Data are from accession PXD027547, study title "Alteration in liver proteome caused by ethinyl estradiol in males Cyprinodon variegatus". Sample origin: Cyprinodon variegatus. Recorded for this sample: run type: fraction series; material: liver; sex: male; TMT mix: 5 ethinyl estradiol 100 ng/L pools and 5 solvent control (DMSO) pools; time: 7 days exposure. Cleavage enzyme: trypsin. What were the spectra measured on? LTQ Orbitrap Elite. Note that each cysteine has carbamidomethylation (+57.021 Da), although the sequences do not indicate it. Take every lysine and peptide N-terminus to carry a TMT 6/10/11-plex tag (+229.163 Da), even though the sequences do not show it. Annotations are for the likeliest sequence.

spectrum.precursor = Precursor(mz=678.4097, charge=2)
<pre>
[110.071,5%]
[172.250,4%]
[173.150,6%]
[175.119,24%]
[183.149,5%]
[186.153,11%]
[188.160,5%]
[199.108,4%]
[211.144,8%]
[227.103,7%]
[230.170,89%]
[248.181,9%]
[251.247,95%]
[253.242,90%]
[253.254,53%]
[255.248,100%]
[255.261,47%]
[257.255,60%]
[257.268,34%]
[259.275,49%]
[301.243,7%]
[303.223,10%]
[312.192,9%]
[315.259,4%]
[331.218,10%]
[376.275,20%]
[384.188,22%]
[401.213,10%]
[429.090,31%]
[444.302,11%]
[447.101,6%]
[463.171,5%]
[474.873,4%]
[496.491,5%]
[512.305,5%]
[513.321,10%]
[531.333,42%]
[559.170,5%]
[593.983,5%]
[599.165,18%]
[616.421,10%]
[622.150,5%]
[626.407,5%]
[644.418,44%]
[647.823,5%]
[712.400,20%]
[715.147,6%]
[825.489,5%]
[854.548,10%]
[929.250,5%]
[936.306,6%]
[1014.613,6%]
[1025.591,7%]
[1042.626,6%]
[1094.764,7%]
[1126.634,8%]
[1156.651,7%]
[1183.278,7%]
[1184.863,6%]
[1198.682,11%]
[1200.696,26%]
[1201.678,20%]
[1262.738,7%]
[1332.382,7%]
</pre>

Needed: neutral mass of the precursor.
It comes to 1354.805 Da, via (m/z − 1.00728) × 2.

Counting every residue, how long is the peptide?
Peptide length = 10 residues.

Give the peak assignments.
175.119,y1 +R
401.213,y3 +PE
712.400,y6 +PIT
825.489,y7 +I
1025.591,y9 +LS
331.218,b1 +T
444.302,b2 +L
531.333,b3 +S
644.418,b4 +I
854.548,b6 +PI
384.188,y3-NH3
513.321,b3-H2O
626.407,b4-H2O
303.223,a1
616.421,a4
230.170,intact tag

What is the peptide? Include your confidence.
TLSIPITPER, probability 0.99

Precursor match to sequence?
That is an error of +1.9 ppm, since the calculated m/z is 678.4084.

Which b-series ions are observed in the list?
b1, b2, b3, b4 and b6.

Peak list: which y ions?
y1, y3, y6, y7 and y9.